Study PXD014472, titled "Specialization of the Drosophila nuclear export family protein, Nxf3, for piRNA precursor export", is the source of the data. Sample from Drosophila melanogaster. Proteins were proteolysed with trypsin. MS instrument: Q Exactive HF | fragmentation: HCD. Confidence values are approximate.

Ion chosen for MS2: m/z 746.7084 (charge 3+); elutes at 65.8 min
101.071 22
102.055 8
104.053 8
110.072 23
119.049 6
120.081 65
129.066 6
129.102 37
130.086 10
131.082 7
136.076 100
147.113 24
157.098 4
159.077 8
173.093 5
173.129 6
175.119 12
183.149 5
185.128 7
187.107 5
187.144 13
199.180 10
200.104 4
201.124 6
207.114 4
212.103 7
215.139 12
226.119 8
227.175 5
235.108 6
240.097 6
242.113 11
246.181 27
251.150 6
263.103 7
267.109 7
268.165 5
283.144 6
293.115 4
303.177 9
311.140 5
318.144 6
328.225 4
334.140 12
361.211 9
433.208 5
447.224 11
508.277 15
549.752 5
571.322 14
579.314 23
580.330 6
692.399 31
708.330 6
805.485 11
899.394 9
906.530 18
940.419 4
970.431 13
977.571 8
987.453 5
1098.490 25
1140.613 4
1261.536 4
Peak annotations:
m/z 147.113: y1
m/z 246.181: y2
m/z 361.211: y3
m/z 508.277: y4
m/z 579.314: y5
m/z 692.399: y6
m/z 805.485: y7
m/z 906.530: y8
m/z 977.571: y9
m/z 159.077: b2
m/z 899.394: b8
m/z 970.431: b9
m/z 1098.490: b10
m/z 549.752: b10 2+
m/z 129.102: y1-H2O
m/z 130.086: y1-NH3
m/z 242.113: b3-H2O
m/z 131.082: a2
m/z 173.093: internal AT
m/z 185.128: internal LA
m/z 187.144: internal TI-CO
m/z 199.180: internal IL-CO
m/z 200.104: internal AQ
m/z 207.114: internal YA-CO
m/z 215.139: internal TI
m/z 227.175: internal IL
m/z 235.108: internal YA
m/z 263.103: internal FD
m/z 267.109: internal EH
m/z 328.225: internal TIL
m/z 334.140: internal AFD
m/z 433.208: internal AFDV
m/z 447.224: internal LAFD
m/z 101.071: imm. Q
m/z 102.055: imm. E
m/z 104.053: imm. M
m/z 110.072: imm. H
m/z 120.081: imm. F
m/z 136.076: imm. Y
ID: ASTMLEHEAQYATILAFDVK (prob. 99%)
Calculated mass: 2237.1038 Da | Share of listed intensity explained: 80% | Backbone bonds with an ion: 13 of 19 | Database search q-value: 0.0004 | Measured neutral mass: 2237.103 Da